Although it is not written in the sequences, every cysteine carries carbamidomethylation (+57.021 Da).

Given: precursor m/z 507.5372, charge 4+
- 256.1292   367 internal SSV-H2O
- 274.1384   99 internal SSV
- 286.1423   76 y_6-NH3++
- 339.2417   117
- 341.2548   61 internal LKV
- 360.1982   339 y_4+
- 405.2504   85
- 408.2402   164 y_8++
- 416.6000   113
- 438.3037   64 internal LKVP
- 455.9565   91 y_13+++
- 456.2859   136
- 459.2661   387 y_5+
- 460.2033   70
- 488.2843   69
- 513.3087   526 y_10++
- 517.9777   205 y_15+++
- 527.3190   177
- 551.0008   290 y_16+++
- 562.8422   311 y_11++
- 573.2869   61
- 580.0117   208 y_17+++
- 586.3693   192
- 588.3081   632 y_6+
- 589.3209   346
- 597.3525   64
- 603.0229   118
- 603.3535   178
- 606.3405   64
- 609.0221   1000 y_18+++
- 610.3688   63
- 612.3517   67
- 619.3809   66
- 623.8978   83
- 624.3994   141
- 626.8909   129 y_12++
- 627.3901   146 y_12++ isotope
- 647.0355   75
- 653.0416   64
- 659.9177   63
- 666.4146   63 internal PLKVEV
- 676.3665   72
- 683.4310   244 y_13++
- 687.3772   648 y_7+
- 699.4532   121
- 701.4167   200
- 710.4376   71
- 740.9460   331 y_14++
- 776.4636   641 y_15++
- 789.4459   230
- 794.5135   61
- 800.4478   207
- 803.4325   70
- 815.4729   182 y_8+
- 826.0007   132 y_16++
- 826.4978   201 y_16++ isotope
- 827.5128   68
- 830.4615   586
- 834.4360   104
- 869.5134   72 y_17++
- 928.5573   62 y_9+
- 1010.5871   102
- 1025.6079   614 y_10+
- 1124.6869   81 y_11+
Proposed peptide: AMSSVADLKVPLKVEVGAGR
How sure: 99%
PTMs: none
Elemental formula: C88H155N25O27S
Calculated mass: 2026.1245 Da
Share of listed intensity explained: 66%
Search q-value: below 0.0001
Species: Myxococcus xanthus
Observed mass: 2026.120 Da
Order taken from the database: A1-M2, G17-R20

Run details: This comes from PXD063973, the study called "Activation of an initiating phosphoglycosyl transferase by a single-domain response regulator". The sample was taken from Myxococcus xanthus DK 1622. Experimental condition: strain: DK1622 background; material: cells. The protease here was trypsin. Fragment spectra were generated by HCD and measured on Orbitrap Exploris 480.